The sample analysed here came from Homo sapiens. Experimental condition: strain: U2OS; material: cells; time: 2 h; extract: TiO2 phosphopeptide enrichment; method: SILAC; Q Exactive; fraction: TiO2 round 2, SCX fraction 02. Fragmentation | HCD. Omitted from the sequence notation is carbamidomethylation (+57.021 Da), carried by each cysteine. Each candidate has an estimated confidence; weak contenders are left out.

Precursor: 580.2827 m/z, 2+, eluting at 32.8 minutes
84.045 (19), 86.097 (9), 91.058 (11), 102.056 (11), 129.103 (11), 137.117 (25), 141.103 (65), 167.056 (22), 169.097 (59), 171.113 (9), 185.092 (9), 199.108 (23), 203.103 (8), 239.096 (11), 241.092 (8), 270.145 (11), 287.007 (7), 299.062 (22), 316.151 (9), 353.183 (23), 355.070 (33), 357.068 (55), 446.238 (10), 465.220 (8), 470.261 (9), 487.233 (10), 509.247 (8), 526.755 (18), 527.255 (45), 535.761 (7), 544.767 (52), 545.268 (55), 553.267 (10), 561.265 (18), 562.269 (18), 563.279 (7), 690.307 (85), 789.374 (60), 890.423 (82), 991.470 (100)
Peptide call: APTTVEDRVGD (99%)
Elemental formula: C47H78N14O20; Calculated monoisotopic mass: 1158.5517 Da; Precursor mass error: -0.7 ppm; Protein's organism: Homo sapiens; Residues whose order the peaks leave open: R8-D11
Explained peaks: 991.470 = y9, 690.307 = y6, 890.423 = y8, 141.103 = a2, 789.374 = y7, 169.097 = b2, 545.268 = y10++ iso1, 544.767 = y10++, 353.183 = b4-H2O, 199.108 = internal PT, 84.045 = imm E-H2O, 561.265 = y5, 102.056 = imm E, 270.145 = b3, 487.233 = y9-H2O++, 446.238 = y4, 171.113 = internal PT-CO, 185.092 = internal TT-H2O, 470.261 = b5, 203.103 = internal TT, 535.761 = y10-H2O++